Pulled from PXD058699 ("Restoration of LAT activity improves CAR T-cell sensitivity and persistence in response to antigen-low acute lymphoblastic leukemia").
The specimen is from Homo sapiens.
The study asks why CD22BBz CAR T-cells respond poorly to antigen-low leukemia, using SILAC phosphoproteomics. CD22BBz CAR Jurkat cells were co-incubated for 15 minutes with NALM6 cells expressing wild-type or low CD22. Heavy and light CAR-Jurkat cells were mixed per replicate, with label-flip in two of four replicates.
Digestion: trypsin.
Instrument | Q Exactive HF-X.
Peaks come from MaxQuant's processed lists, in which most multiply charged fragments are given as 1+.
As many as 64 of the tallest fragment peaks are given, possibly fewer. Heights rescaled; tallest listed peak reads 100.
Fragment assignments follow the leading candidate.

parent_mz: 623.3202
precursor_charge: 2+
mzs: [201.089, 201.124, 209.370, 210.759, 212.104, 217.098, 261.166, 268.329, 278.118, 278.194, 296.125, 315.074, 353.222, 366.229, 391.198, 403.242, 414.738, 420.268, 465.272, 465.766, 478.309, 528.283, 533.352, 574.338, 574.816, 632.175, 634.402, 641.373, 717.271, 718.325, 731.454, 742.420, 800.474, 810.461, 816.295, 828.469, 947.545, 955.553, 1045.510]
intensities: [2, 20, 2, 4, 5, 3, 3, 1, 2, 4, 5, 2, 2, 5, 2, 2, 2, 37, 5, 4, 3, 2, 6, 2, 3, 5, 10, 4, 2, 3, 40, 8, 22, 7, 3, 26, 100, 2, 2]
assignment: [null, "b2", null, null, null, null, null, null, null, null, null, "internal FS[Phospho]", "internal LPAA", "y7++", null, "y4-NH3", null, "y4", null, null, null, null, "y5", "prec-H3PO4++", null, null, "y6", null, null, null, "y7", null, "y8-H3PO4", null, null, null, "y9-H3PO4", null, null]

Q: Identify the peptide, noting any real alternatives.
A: TVFS[Phospho]PTLPAAR[Label:13C(6)] [firm]

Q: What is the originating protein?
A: Zinc finger CCCH-type antiviral protein 1 (ZC3HAV1, Q7Z2W4), residues 375 to 385.

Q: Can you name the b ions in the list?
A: b2.

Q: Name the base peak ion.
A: The peak at m/z 947.545 is y9-H3PO4: the last 9 residues (FSPTLPAAR), charge 1+ after loss of phosphoric acid.